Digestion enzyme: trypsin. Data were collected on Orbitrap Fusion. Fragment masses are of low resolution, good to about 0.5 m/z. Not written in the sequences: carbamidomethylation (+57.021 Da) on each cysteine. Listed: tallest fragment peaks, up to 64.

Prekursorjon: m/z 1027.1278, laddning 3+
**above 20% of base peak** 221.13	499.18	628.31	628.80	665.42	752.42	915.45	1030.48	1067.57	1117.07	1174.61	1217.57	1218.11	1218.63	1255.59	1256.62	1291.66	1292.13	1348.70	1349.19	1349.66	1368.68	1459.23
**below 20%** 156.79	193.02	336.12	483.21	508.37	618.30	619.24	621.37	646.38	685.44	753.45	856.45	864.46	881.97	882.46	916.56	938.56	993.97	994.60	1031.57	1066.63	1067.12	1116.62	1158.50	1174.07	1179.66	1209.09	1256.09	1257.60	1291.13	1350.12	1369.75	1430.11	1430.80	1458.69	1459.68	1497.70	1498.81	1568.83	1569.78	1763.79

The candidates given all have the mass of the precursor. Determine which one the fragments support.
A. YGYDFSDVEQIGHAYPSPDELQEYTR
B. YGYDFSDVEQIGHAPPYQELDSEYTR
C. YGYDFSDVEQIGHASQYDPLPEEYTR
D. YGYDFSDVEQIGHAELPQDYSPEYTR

Candidate D, YGYDFSDVEQIGHAELPQDYSPEYTR. Number of matched b and y ions: 17 for A, 16 for B, 16 for C and 25 for D.

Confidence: 0.99
Peak identities:
b2	221.13
b4	499.18
a5	618.30
b5-H2O or y10++	628.31
b5	646.38
y5	665.42
y6	752.42
y6 13C	753.45
b15++	856.45
y15++	881.97
y7	915.45
y7 13C	916.56
y16++	938.56
y8	1030.48
y8 13C	1031.57
y18++	1067.12
y19++	1116.62
y9	1158.50
y20++	1174.07
y21++	1217.57
y10	1255.59
y22++	1291.13
y23++	1348.70
y11	1368.68
y11 13C	1369.75
y24++	1430.11
y25++	1458.69
y12	1497.70
y12 13C	1498.81
y13	1568.83
y13 13C	1569.78